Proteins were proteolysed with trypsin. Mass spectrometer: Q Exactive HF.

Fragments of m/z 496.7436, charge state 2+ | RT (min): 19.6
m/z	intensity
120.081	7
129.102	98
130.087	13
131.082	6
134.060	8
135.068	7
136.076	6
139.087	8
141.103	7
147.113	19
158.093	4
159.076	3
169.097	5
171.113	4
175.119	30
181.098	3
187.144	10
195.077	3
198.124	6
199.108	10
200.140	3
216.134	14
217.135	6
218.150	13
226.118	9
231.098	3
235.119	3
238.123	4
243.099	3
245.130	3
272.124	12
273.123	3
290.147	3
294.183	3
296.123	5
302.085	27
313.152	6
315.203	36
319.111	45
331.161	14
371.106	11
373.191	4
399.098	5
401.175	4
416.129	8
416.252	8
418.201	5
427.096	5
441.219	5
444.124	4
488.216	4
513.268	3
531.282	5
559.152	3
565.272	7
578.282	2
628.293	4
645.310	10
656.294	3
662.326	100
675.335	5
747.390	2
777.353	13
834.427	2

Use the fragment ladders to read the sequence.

Taking the precursor at m/z 496.7436 with its charge of 2+, we get a neutral mass of 991.473 Da.

y ladder, starting at 19.018 for water plus a proton, read from the C-terminus:
y1 175.119: +156.101 = R
y2 290.147: +115.028 = D
y3 418.201: +128.054 = Q
y4 565.272: +147.071 = F
y5 662.326: +97.054 = P
y6 777.353: +115.027 = D
The whole peptide (MH+) lies 215.13 above the last y ion, matching a gap that could be K + S

b series, N-terminal residue first, counted from a proton (1.007):
b2 216.134: +215.127 = a gap that could be K + S
b3 331.161: +115.027 = D

Result: [215.127]DPFQDR, incomplete where a mass is shown.

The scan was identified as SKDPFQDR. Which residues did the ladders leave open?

215.127 Da is SK, whose residues add up to 215.127.
The peptide's calculated mass is 991.472 Da.

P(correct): 99%
Marked peaks:
m/z 175.119: y1+
m/z 290.147: y2+
m/z 418.201: y3+
m/z 565.272: y4+
m/z 662.326: y5+
m/z 777.353: y6+
m/z 216.134: b2+
m/z 331.161: b3+
m/z 158.093: y1-NH3+
m/z 401.175: y3-NH3+
m/z 198.124: b2-H2O+
m/z 199.108: b2-NH3+
m/z 313.152: b3-H2O+
m/z 488.216: int DPFQ
m/z 120.081: imm F